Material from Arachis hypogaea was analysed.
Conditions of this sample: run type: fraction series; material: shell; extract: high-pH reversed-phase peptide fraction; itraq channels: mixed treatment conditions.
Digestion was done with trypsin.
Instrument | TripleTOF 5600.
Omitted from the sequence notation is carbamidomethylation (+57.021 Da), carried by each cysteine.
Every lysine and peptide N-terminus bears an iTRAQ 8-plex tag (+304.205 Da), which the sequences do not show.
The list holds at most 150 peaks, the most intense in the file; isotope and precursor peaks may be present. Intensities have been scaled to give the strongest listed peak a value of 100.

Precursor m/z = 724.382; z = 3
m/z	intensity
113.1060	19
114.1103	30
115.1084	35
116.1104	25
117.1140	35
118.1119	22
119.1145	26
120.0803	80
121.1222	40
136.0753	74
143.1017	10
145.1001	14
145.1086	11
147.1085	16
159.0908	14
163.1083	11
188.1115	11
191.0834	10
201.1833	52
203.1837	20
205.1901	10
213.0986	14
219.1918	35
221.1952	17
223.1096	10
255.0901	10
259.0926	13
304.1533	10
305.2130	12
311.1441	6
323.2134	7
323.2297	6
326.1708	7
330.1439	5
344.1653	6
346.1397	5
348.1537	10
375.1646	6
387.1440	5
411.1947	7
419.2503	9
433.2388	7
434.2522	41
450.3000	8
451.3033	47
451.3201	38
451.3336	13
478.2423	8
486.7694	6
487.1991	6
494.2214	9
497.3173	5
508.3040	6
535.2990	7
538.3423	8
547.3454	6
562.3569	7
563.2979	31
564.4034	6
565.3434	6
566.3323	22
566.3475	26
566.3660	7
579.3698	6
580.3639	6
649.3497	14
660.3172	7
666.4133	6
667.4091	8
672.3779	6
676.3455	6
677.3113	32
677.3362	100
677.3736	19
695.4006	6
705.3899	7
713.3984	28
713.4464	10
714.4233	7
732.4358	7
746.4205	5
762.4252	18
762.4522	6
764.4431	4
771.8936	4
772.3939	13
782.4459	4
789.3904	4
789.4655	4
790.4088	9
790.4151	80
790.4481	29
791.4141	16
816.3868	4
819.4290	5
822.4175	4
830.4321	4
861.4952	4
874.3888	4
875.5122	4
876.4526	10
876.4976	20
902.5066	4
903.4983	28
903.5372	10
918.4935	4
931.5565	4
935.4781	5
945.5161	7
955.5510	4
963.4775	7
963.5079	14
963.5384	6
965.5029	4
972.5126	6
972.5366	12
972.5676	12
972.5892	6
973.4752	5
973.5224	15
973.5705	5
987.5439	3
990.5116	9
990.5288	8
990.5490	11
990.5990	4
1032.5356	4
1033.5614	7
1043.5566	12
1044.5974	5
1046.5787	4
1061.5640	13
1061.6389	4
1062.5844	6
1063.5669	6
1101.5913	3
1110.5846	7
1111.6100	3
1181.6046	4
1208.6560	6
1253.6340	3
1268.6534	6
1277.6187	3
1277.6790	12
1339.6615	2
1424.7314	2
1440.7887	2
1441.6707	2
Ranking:
1. EENLLSAFSYFDK (99%)
Formula: C86[13C]14H151N21[15N]2O30
Calculated monoisotopic mass: 2170.1408 Da
Share of listed intensity explained: 44%
Cleavages seen: 10 of 12
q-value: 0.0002
Precursor neutral mass: 2170.124 Da
Order not fixed by the main ion series: S9-F11
Ions assigned:
113.1060: reporter ion
114.1103: reporter ion
115.1084: reporter ion
116.1104: reporter ion
117.1140: reporter ion
118.1119: reporter ion
119.1145: reporter ion
121.1222: reporter ion
136.0753: immonium Y
305.2130: whole tag
434.2522: b1
451.3201: y1
535.2990: a2
563.2979: b2
566.3475: y2
649.3497: a3
660.3172: b3-NH3
677.3362: b3
695.4006: y3-H2O
762.4252: a4
790.4151: b4
791.4141: b4 isotope
875.5122: a5
903.4983: b5
945.5161: y5-H2O
963.5079: y5
972.5366: b6-H2O
973.5224: b6-NH3
990.5490: b6
1043.5566: b7-H2O
1061.5640: b7
1110.5846: y6
1181.6046: y7
1208.6560: b8
1268.6534: y8
1277.6790: b9-H2O